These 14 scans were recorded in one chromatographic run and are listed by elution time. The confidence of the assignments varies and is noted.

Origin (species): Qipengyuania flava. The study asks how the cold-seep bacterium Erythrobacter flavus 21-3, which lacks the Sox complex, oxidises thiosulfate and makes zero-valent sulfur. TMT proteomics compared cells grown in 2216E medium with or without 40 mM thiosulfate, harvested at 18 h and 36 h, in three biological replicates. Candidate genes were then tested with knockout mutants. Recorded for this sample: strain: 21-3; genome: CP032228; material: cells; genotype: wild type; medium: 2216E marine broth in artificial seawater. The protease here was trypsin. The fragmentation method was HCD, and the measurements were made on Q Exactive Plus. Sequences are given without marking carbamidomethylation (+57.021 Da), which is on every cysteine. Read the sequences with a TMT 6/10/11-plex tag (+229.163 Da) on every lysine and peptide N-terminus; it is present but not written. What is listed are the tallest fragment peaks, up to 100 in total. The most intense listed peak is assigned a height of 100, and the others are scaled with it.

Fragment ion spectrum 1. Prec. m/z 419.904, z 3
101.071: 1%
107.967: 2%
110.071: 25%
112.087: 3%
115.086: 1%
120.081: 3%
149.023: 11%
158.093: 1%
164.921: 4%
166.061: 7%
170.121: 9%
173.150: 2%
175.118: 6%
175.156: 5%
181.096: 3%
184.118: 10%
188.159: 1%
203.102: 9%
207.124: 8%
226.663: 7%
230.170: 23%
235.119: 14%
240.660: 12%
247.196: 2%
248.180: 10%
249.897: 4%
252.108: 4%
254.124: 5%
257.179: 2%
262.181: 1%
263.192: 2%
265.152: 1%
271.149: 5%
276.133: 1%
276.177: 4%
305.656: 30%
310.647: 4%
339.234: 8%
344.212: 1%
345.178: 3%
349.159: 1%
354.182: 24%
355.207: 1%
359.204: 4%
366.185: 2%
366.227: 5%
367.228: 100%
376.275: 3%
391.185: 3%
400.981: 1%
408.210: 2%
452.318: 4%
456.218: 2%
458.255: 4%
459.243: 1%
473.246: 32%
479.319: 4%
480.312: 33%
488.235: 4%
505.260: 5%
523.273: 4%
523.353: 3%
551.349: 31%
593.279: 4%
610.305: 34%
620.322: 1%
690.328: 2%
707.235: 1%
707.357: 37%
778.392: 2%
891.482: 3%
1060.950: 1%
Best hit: HLAPHNRPS (firm)
PTMs: only the fixed ones; Bond coverage: 7 of 8
Ions assigned: [(110.071, "immonium H"), (112.087, "immonium R-17"), (184.118, "b1(2+)"), (203.102, "y2"), (207.124, "internal PH-28"), (230.170, "cleaved tag"), (235.119, "internal PH"), (240.660, "b2(2+)"), (252.108, "internal HN"), (271.149, "internal NR"), (276.177, "b3(2+)"), (305.656, "y5(2+)"), (339.234, "a1"), (345.178, "y6-18(2+)"), (349.159, "internal PHN"), (354.182, "y6(2+)"), (359.204, "y3"), (367.228, "b1"), (408.210, "internal HNR"), (452.318, "a2"), (456.218, "y4-17"), (473.246, "y4"), (480.312, "b2"), (505.260, "internal PHNR"), (523.353, "a3"), (551.349, "b3"), (593.279, "y5-17"), (610.305, "y5"), (690.328, "y6-17"), (707.357, "y6"), (778.392, "y7"), (891.482, "y8")]

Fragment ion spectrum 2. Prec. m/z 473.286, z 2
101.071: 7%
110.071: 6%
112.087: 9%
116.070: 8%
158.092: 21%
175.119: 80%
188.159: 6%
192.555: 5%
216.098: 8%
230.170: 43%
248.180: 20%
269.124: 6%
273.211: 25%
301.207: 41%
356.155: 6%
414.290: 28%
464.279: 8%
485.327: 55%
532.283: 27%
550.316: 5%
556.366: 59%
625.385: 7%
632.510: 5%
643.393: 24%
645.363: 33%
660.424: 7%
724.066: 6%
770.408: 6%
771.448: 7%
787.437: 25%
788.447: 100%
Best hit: AIAASQR (fair) or ALAASQR (speculative)
The I/L forms fit the peaks equally well.
Ions assigned (first sequence): [(101.071, "immonium Q"), (112.087, "immonium R-17"), (158.092, "y1-17"), (175.119, "y1"), (216.098, "internal SQ"), (230.170, "cleaved tag"), (273.211, "a1"), (301.207, "b1"), (414.290, "b2"), (464.279, "precursor-18(2+)"), (485.327, "b3"), (532.283, "y5"), (556.366, "b4"), (625.385, "b5-18"), (643.393, "b5"), (645.363, "y6"), (771.448, "b6")]

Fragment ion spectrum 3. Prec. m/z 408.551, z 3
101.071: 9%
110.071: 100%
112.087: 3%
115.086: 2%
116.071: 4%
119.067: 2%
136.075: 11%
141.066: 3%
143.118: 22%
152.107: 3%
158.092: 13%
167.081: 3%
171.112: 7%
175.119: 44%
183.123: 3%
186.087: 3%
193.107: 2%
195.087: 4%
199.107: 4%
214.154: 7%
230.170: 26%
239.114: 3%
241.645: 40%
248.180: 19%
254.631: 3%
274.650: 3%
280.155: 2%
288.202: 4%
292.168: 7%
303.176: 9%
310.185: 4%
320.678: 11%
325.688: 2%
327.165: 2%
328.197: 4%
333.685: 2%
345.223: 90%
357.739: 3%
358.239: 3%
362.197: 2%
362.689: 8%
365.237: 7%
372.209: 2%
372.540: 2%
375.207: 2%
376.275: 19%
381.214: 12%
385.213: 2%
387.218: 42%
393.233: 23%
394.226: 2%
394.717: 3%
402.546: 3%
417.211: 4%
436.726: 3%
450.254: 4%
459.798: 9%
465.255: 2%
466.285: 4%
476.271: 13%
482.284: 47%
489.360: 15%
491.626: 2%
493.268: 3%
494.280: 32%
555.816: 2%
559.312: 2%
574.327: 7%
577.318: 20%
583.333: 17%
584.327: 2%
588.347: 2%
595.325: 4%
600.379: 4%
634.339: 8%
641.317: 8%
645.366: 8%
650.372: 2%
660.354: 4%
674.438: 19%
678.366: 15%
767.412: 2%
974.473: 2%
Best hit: YTM(+15.99)THGLR (firm)
PTMs: oxidation on M3; Bond coverage: 7 of 7
Ions assigned: [(110.071, "immonium H"), (112.087, "immonium R-17"), (136.075, "immonium Y"), (143.118, "internal GL-28"), (158.092, "y1-17"), (171.112, "internal GL"), (175.119, "y1"), (195.087, "internal HG"), (230.170, "cleaved tag"), (239.114, "internal TH"), (241.645, "y4(2+)"), (288.202, "y2"), (292.168, "y5(2+)"), (328.197, "y3-17"), (345.223, "y3"), (365.237, "a1"), (387.218, "precursor-64(3+)"), (393.233, "b1"), (402.546, "precursor-18(3+)"), (465.255, "y4-17"), (466.285, "a2"), (476.271, "b2-18"), (482.284, "y4"), (494.280, "b2"), (577.318, "b3-64"), (583.333, "y5"), (641.317, "b3"), (678.366, "b4-64"), (767.412, "y7-64")]

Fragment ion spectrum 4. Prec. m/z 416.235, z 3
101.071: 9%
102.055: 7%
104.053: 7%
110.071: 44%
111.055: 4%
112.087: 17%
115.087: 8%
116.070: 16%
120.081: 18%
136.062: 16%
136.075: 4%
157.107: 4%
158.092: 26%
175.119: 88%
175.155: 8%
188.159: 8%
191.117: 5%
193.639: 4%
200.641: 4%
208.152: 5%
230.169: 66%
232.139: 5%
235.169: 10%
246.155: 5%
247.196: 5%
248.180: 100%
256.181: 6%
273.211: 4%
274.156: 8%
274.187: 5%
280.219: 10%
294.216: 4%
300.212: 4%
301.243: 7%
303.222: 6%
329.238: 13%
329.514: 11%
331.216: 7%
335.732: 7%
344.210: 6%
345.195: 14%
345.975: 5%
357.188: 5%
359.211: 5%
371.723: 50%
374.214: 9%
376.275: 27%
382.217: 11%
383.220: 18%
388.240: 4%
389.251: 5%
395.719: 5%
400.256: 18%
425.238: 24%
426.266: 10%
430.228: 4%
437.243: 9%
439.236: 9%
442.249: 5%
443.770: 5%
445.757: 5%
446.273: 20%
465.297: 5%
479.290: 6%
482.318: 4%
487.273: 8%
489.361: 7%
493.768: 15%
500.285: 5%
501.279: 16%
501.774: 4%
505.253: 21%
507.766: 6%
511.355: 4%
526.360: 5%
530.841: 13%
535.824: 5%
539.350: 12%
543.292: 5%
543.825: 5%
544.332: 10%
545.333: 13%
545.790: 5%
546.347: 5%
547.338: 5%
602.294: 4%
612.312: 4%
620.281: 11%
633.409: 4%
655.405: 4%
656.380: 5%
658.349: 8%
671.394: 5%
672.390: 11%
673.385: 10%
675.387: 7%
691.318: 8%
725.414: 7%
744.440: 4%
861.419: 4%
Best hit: RGIADMQAR (firm)
PTMs: only the fixed ones; Bond coverage: 7 of 8
Ions assigned: [(101.071, "immonium Q"), (104.053, "immonium M"), (112.087, "immonium R-17"), (157.107, "y1-18"), (158.092, "y1-17"), (175.119, "y1"), (193.639, "b1(2+)"), (230.169, "cleaved tag"), (246.155, "y2"), (357.188, "y3-17"), (371.723, "b5(2+)"), (374.214, "y3"), (426.266, "b2-17"), (437.243, "b6(2+)"), (505.253, "y4"), (539.350, "b3-17"), (620.281, "y5"), (691.318, "y6"), (725.414, "b5-17"), (861.419, "y8")]

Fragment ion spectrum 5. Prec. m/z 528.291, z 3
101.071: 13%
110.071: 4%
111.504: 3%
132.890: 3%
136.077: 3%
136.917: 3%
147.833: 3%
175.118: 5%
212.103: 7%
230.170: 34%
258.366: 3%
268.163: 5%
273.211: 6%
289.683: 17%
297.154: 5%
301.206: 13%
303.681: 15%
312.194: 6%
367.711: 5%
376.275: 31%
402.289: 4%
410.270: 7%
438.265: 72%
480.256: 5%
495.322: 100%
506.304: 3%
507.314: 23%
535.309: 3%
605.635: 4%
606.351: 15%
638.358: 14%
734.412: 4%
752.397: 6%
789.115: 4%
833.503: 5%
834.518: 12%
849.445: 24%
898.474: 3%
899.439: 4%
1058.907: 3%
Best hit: AHPAQPNMMK (firm)
PTMs: only the fixed ones; Bond coverage: 9 of 9
Ions assigned: [(101.071, "immonium Q"), (110.071, "immonium H"), (212.103, "internal PN"), (230.170, "cleaved tag"), (268.163, "b3(2+)"), (273.211, "a1"), (297.154, "internal PAQ"), (301.206, "b1"), (303.681, "b4(2+)"), (367.711, "b5(2+)"), (376.275, "y1"), (410.270, "a2"), (438.265, "b2"), (507.314, "y2"), (535.309, "b3"), (606.351, "b4"), (638.358, "y3"), (734.412, "b5"), (752.397, "y4"), (849.445, "y5")]

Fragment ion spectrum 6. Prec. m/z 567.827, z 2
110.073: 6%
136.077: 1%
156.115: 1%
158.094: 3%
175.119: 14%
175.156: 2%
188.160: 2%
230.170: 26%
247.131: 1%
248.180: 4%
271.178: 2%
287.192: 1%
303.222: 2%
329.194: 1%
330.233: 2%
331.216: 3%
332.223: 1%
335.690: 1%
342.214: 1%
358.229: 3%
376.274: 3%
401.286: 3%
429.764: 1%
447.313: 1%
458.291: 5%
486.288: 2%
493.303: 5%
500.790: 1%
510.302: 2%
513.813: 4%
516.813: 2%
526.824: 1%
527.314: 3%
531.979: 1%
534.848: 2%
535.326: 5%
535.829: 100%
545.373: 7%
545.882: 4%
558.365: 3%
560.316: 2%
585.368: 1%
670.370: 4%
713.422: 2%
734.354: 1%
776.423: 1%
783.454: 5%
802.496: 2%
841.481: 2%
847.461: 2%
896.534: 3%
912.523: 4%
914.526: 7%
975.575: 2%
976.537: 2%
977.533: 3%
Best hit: QQM(+15.99)TLLR (good)
PTMs: oxidation on M3; Bond coverage: 5 of 6
Ions assigned: [(158.094, "y1-17"), (175.119, "y1"), (230.170, "cleaved tag"), (271.178, "y2-17"), (330.233, "a1"), (358.229, "b1"), (401.286, "y3"), (458.291, "a2"), (486.288, "b2"), (535.829, "precursor-64(2+)"), (585.368, "y5-64"), (670.370, "b4-64"), (783.454, "b5-64"), (847.461, "b5"), (896.534, "b6-64")]

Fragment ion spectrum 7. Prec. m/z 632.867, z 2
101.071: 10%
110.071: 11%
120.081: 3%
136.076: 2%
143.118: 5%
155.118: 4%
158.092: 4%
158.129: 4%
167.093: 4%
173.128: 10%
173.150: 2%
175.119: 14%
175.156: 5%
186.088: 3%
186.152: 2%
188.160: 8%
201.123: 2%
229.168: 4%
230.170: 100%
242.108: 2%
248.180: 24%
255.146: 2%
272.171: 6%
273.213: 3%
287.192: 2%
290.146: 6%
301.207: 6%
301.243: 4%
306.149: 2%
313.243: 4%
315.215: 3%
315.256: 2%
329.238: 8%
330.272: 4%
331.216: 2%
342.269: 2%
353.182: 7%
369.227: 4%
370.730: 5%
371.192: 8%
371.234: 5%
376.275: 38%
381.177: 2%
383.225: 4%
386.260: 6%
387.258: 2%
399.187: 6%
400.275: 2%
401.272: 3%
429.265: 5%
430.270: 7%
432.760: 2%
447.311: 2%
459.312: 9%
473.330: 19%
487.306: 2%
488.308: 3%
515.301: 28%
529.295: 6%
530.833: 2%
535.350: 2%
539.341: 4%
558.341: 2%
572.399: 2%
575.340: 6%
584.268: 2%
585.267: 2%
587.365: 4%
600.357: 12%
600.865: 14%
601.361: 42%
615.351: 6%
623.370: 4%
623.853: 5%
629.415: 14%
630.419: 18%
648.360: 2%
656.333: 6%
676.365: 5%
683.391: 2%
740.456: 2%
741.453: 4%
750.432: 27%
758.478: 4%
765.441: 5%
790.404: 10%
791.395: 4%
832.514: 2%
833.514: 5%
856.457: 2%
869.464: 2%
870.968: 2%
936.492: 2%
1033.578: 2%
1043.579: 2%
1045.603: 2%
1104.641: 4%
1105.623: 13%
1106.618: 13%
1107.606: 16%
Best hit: VADPNYK (good)
PTMs: only the fixed ones; Bond coverage: 5 of 6
Ions assigned: [(136.076, "immonium Y"), (230.170, "cleaved tag"), (301.243, "a1"), (329.238, "b1"), (376.275, "y1"), (400.275, "b2"), (487.306, "a3"), (515.301, "b3"), (539.341, "y2"), (750.432, "y4"), (936.492, "y6")]

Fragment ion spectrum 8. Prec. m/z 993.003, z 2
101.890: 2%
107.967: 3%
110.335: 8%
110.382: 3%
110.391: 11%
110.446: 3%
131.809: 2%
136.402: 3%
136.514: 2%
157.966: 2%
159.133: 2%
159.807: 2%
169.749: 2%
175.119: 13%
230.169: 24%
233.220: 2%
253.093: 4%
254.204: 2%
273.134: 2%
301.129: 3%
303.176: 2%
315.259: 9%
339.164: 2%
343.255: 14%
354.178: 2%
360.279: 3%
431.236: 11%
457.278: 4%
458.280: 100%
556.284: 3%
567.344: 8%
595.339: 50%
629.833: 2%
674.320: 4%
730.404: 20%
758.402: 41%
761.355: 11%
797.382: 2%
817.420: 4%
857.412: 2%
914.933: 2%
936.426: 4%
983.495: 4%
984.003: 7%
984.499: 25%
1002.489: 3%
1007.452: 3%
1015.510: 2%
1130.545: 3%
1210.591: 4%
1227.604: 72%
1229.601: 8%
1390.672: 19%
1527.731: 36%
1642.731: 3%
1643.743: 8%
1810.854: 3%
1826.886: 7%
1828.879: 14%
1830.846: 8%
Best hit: LDHYPQQLSGGEQQR (firm)
PTMs: only the fixed ones; Bond coverage: 12 of 14
Ions assigned: [(175.119, "y1"), (230.169, "cleaved tag"), (253.093, "internal DH"), (273.134, "internal HY-28"), (301.129, "internal HY"), (303.176, "y2"), (315.259, "a1"), (343.255, "b1"), (354.178, "internal PQQ"), (431.236, "y3"), (458.280, "b2"), (556.284, "b7(2+)"), (567.344, "a3"), (595.339, "b3"), (674.320, "y6"), (730.404, "a4"), (758.402, "b4"), (761.355, "y7"), (857.412, "y8-17"), (983.495, "b6"), (984.003, "precursor-18(2+)"), (984.499, "precursor-17(2+)"), (1002.489, "y9"), (1130.545, "y10"), (1210.591, "y11-17"), (1227.604, "y11"), (1390.672, "y12"), (1527.731, "y13"), (1642.731, "y14")]

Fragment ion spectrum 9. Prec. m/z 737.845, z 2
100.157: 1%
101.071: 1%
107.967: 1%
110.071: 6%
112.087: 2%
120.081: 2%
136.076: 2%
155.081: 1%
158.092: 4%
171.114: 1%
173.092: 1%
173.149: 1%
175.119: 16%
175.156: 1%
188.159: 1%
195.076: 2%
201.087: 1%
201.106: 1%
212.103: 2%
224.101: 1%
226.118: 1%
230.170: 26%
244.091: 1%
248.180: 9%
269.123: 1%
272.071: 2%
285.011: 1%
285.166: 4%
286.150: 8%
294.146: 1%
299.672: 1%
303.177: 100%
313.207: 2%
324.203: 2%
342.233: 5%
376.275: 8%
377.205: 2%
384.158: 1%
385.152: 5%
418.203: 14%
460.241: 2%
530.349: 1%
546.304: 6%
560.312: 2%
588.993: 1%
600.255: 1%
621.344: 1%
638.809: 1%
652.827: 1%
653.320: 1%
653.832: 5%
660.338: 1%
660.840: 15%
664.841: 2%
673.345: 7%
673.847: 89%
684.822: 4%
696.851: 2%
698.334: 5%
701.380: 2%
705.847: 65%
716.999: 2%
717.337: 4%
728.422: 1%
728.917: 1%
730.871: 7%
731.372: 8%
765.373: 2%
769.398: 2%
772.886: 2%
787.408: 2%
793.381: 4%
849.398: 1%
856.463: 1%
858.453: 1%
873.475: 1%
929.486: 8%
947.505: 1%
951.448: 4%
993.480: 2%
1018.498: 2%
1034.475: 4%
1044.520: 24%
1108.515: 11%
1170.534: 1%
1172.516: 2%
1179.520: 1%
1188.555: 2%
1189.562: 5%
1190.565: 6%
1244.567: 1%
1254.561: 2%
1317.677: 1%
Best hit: M(+15.99)M(+15.99)GTFLDDQR (firm)
PTMs: oxidation on M1 and oxidation on M2; Bond coverage: 6 of 9
Ions assigned: [(101.071, "immonium Q"), (112.087, "immonium R-17"), (120.081, "immonium F"), (158.092, "y1-17"), (175.119, "y1"), (230.170, "cleaved tag"), (285.166, "y2-18"), (286.150, "y2-17"), (303.177, "y2"), (377.205, "b1"), (418.203, "y3"), (460.241, "b2-64"), (705.847, "precursor-64(2+)"), (765.373, "b5-64"), (793.381, "y6"), (951.448, "y8"), (1108.515, "b8-64"), (1172.516, "b8")]

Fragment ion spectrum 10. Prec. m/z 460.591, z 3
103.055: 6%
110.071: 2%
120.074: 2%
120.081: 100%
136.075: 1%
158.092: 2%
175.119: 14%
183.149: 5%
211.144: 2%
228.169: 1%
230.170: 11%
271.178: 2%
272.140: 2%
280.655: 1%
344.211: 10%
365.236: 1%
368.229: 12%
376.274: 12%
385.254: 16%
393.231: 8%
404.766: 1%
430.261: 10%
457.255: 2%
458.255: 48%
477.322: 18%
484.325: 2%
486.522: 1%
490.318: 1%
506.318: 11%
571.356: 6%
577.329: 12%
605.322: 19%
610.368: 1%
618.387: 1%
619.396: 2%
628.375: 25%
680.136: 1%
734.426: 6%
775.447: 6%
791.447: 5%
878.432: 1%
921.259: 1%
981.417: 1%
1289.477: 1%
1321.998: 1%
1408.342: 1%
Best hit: NNFFGSVPLR (firm)
PTMs: only the fixed ones; Bond coverage: 8 of 9
Ions assigned: [(120.081, "immonium F"), (158.092, "y1-17"), (175.119, "y1"), (183.149, "internal PL-28"), (211.144, "internal PL"), (230.170, "cleaved tag"), (271.178, "y2-17"), (344.211, "b1"), (368.229, "y3-17"), (385.254, "y3"), (430.261, "a2"), (458.255, "b2"), (484.325, "y4"), (571.356, "y5"), (577.329, "a3"), (605.322, "b3"), (610.368, "y6-18"), (628.375, "y6"), (775.447, "y7"), (878.432, "b6-18")]

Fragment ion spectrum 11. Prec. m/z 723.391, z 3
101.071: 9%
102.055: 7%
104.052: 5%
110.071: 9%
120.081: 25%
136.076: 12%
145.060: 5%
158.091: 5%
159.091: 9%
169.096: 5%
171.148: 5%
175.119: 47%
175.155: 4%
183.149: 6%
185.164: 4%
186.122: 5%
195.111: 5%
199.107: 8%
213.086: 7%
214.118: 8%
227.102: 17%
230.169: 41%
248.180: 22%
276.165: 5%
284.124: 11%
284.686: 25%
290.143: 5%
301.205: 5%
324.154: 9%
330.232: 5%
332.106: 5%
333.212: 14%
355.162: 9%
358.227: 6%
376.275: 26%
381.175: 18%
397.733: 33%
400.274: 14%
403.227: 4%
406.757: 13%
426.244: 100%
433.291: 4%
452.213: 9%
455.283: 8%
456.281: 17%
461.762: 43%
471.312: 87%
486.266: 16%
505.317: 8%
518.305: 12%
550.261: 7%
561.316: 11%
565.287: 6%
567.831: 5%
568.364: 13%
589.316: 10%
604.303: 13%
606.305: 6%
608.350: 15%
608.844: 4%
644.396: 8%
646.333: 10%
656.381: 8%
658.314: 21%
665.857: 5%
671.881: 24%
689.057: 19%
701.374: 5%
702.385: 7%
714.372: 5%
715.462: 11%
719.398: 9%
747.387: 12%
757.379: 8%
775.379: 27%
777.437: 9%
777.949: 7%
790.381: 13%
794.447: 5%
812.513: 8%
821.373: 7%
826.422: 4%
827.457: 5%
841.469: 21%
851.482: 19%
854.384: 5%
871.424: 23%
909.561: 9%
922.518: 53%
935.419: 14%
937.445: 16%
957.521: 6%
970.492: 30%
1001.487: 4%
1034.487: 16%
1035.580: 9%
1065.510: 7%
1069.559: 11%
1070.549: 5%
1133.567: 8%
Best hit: AVAPPEGALVVNVGDM(+15.99)LDR (firm)
PTMs: oxidation on M16; Bond coverage: 15 of 18
Ions assigned: [(102.055, "immonium E"), (104.052, "immonium M"), (158.091, "y1-17"), (175.119, "y1"), (230.169, "cleaved tag"), (284.124, "internal PEG"), (290.143, "y2"), (301.205, "b1"), (324.154, "internal PPE"), (355.162, "internal PEGA"), (381.175, "internal PPEG"), (400.274, "b2"), (403.227, "y3"), (452.213, "internal PPEGA"), (471.312, "b3"), (486.266, "y4-64"), (550.261, "y4"), (568.364, "b4"), (658.314, "y6-64"), (757.379, "y7-64"), (794.447, "b6"), (821.373, "y7"), (851.482, "b7"), (871.424, "y8-64"), (922.518, "b8"), (935.419, "y8"), (970.492, "y9-64"), (1034.487, "y9"), (1035.580, "b9"), (1069.559, "y10-64"), (1133.567, "y10")]

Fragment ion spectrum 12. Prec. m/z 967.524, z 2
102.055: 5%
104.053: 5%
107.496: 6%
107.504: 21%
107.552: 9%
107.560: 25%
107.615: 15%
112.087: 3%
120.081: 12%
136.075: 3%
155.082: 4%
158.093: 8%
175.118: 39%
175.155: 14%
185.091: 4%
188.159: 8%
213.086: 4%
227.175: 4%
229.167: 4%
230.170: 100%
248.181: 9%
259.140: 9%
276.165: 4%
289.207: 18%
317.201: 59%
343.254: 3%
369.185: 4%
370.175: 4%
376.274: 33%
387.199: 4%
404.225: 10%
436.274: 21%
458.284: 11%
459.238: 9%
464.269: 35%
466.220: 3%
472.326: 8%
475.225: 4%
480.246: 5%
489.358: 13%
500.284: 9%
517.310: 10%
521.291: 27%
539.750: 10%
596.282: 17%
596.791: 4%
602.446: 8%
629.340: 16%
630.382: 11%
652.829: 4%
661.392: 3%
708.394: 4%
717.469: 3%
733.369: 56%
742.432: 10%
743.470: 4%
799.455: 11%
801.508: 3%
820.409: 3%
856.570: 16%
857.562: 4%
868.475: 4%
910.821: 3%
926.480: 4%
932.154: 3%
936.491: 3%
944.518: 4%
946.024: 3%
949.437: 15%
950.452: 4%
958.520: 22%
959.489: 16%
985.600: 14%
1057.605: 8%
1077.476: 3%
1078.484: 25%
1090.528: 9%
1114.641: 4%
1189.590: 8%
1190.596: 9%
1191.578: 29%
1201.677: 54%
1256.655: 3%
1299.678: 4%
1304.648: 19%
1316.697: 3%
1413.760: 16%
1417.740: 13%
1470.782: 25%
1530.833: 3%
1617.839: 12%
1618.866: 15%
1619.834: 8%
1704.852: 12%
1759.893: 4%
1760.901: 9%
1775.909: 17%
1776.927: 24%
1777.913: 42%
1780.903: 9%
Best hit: SFGPDSEELLLLQTR (firm)
PTMs: only the fixed ones; Bond coverage: 14 of 14
Ions assigned: [(102.055, "immonium E"), (112.087, "immonium R-17"), (120.081, "immonium F"), (155.082, "internal GP"), (158.093, "y1-17"), (175.118, "y1"), (185.091, "internal PD-28"), (213.086, "internal PD"), (227.175, "internal LL"), (230.170, "cleaved tag"), (259.140, "y2-17"), (276.165, "y2"), (289.207, "a1"), (317.201, "b1"), (387.199, "y3-17"), (404.225, "y3"), (436.274, "a2"), (464.269, "b2"), (500.284, "y4-17"), (517.310, "y4"), (521.291, "b3"), (630.382, "y5"), (733.369, "b5"), (743.470, "y6"), (820.409, "b6"), (856.570, "y7"), (949.437, "b7"), (958.520, "precursor-18(2+)"), (985.600, "y8"), (1078.484, "b8"), (1114.641, "y9"), (1191.578, "b9"), (1201.677, "y10"), (1299.678, "y11-17"), (1304.648, "b10"), (1316.697, "y11"), (1413.760, "y12"), (1417.740, "b11"), (1470.782, "y13"), (1530.833, "b12"), (1617.839, "y14")]

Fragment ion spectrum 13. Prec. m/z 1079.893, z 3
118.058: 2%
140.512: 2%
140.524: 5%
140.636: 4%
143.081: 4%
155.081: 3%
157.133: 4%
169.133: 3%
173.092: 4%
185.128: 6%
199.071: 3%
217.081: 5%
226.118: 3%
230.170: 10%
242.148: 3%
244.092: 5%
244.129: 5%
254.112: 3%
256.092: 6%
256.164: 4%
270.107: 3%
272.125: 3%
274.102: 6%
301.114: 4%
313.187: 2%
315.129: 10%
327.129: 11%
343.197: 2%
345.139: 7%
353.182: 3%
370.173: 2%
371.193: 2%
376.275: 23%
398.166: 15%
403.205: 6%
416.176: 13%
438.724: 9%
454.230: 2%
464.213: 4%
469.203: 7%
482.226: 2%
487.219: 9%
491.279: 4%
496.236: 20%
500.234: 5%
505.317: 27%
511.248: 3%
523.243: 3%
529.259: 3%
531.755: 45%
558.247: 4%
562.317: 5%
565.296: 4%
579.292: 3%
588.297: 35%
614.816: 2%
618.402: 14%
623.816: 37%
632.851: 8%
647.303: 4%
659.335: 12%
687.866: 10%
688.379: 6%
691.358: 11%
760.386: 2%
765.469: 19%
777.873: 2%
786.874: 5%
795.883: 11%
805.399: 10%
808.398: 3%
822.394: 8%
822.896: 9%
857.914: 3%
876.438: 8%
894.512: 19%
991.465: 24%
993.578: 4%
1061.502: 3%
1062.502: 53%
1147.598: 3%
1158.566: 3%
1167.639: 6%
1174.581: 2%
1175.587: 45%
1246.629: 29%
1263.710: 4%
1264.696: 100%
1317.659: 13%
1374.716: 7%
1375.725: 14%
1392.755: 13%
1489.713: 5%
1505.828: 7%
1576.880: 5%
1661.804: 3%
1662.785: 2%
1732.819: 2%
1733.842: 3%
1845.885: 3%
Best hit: FNAENADAIAAGDTAALQPSSVEFIEK (firm)
PTMs: only the fixed ones; Bond coverage: 22 of 26
Ions assigned: [(143.081, "internal AA"), (155.081, "internal TA-18"), (157.133, "internal AI-28"), (173.092, "internal TA"), (185.128, "internal AI"), (199.071, "internal DT-18"), (217.081, "internal DT"), (226.118, "internal QP"), (230.170, "cleaved tag"), (242.148, "internal LQ"), (244.092, "internal EN"), (244.129, "internal TAA"), (254.112, "internal PSS-18"), (256.092, "internal GDT-18"), (256.164, "internal AIA"), (272.125, "internal PSS"), (274.102, "internal GDT"), (301.114, "internal NAD"), (313.187, "internal ALQ"), (315.129, "internal NAE"), (345.139, "internal AGDT"), (371.193, "internal ADAI"), (376.275, "y1"), (491.279, "b2"), (500.234, "internal PSSVE"), (505.317, "y2"), (562.317, "b3"), (618.402, "y3"), (632.851, "y9(2+)"), (647.303, "internal PSSVEF"), (691.358, "b4"), (765.469, "y4"), (805.399, "b5"), (876.438, "b6"), (894.512, "y5"), (991.465, "b7"), (993.578, "y6"), (1062.502, "b8"), (1147.598, "a9"), (1158.566, "b9-17"), (1167.639, "y8"), (1175.587, "b9"), (1246.629, "b10"), (1264.696, "y9"), (1317.659, "b11"), (1375.725, "y10-17"), (1392.755, "y10"), (1489.713, "b13"), (1505.828, "y11"), (1576.880, "y12"), (1661.804, "b15"), (1732.819, "b16")]

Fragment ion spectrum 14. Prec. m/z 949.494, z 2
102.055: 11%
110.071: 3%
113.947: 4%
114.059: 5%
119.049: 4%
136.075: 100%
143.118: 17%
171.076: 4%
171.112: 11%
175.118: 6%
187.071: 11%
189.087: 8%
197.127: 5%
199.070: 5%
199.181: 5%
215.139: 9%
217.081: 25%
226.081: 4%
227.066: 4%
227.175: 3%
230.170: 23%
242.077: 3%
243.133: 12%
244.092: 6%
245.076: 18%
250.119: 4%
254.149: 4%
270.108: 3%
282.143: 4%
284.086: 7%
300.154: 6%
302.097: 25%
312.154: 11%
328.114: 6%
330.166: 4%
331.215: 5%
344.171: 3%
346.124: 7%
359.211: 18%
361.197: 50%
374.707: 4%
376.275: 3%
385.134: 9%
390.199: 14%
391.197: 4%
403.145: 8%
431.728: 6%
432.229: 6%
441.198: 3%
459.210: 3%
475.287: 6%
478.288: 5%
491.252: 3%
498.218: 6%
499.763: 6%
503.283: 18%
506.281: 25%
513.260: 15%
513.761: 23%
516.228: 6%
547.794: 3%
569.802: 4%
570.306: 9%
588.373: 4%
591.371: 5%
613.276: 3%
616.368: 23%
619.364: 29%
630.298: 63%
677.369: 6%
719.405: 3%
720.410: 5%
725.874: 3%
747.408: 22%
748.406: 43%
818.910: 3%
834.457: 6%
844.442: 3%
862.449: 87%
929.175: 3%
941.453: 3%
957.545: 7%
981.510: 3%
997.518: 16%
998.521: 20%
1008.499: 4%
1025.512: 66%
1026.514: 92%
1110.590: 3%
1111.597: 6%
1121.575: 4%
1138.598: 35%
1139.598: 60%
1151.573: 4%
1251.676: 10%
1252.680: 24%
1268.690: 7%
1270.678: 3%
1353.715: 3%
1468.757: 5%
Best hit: CIIMPLPVDPGDWR (firm)
PTMs: only the fixed ones; Bond coverage: 8 of 13
Ions assigned: [(175.118, "y1"), (230.170, "cleaved tag"), (344.171, "y2-17"), (361.197, "y2"), (390.199, "b1"), (475.287, "a2"), (503.283, "b2"), (588.373, "a3"), (613.276, "y5-17"), (616.368, "b3"), (630.298, "y5"), (747.408, "b4"), (941.453, "y8"), (957.545, "b6"), (1151.573, "y10"), (1268.690, "b9")]